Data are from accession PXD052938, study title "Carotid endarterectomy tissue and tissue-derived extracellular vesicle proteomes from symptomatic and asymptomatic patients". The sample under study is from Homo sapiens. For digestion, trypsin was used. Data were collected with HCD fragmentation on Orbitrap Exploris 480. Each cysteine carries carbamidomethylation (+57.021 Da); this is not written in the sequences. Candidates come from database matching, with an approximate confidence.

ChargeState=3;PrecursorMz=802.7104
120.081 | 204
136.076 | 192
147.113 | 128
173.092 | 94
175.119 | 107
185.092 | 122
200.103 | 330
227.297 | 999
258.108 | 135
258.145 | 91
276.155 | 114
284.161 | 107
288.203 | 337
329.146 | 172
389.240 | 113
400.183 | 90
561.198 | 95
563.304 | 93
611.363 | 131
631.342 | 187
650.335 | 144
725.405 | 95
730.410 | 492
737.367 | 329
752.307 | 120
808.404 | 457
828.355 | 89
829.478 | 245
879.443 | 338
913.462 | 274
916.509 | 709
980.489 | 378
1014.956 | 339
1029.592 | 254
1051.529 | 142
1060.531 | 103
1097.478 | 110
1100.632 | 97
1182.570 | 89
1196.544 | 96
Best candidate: unidentified